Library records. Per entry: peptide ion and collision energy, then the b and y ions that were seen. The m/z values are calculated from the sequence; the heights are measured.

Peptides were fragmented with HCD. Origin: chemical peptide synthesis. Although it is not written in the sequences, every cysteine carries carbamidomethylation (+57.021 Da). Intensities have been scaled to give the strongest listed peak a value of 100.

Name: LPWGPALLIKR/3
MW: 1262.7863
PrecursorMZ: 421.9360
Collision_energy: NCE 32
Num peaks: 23
175.119 31 y1
208.653 7 y3^2
211.144 13 b2
265.195 18 y4^2
303.214 36 y2
321.737 8 y5^2
357.255 4 y6^2
397.223 2 b3
405.782 70 y7^2
416.298 99 y3
434.292 88 y8^2
454.245 9 b4
527.332 54 y9^2
529.382 100 y4
575.858 17 y10^2
622.335 48 b6
642.466 40 y5
713.503 29 y6
735.419 12 b7
810.556 34 y7
848.503 2 b8
867.577 76 y8
1053.657 12 y9

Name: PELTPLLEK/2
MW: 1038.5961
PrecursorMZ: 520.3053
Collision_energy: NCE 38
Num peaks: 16
147.113 28 y1
227.103 100 b2
276.155 22 y2
300.192 2 y5^2
340.187 27 b3
389.239 38 y3
407.258 4 y7^2
441.234 19 b4
502.324 7 y4
538.287 7 b5
599.376 94 y5
651.371 9 b6
700.424 24 y6
764.455 1 b7
813.508 27 y7
942.551 22 y8

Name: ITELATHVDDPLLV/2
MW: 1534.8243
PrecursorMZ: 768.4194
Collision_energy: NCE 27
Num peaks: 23
118.086 2 y1
215.139 8 b2
231.170 57 y2
344.182 5 b3
344.254 1 y3
441.307 13 y4
457.266 3 b4
528.303 1 b5
548.269 15 b10^2
596.796 87 b11^2
629.350 1 b6
653.338 28 b12^2
709.880 8 b13^2
766.409 4 b7
865.478 8 b8
907.488 1 y8
980.505 9 b9
1008.536 1 y9
1095.532 56 b10
1192.584 27 b11
1305.668 100 b12
1321.700 2 y12
1418.753 3 b13

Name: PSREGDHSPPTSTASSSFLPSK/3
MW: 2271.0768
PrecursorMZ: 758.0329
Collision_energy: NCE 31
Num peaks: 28
147.113 12 y1
185.092 8 b2
234.145 8 y2
331.198 56 y3
390.175 8 b7^2
433.691 18 b8^2
444.282 4 y4
482.218 13 b9^2
581.268 3 b11^2
624.784 3 b12^2
642.284 17 b6
655.335 6 y13^2
675.308 4 b13^2
703.862 100 y14^2
710.826 7 b14^2
754.342 5 b15^2
779.343 11 b7
841.374 5 b17^2
852.446 7 y8
866.375 44 b8
914.908 13 b18^2
923.483 5 y9
971.451 16 b19^2
1024.531 5 y10
1111.563 4 y11
1212.611 5 y12
1309.663 16 y13
1406.716 5 y14

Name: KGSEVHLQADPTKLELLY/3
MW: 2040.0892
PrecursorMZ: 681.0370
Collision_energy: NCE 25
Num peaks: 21
182.081 100 y1
295.165 33 y2
319.666 6 b6^2
376.208 7 b7^2
402.198 6 b4
440.238 35 b8^2
475.756 20 b9^2
533.270 83 b10^2
581.796 7 b11^2
632.320 11 b12^2
638.326 14 b6
696.367 12 b13^2
751.410 9 b7
752.910 11 b14^2
817.431 27 b15^2
873.973 61 b16^2
930.515 80 b17^2
957.004 18 y17^2
976.571 24 y8
1065.532 13 b10
1091.598 7 y9